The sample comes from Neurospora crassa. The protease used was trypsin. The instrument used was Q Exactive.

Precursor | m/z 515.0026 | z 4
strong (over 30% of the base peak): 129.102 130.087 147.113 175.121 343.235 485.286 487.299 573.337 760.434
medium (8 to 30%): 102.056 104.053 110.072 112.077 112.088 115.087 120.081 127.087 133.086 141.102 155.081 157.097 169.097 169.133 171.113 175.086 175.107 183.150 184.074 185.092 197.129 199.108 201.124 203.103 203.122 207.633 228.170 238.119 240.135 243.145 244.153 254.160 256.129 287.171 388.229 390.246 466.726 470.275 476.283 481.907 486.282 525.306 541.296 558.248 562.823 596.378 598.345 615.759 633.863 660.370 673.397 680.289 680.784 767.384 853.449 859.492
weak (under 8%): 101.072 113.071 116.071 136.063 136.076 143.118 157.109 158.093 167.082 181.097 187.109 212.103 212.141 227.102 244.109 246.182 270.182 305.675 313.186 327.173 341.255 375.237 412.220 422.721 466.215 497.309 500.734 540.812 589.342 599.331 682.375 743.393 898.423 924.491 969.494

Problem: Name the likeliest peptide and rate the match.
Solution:
#1 TTFRPAS(+79.97)PEMVSSVPSKR - probable, 95%

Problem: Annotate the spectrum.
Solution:
175.12 → y1
390.25 → y3
487.30 → y4
244.15 → y4++
673.40 → y6
760.43 → y7
859.49 → y8
287.17 → y8+++
203.10 → b2
157.11 → y1-H2O
158.09 → y1-NH3
470.28 → y4-NH3
185.09 → b2-H2O
175.11 → a2
313.19 → int PSK
102.06 → E immonium
104.05 → M immonium
112.09 → R-NH3 immonium
120.08 → F immonium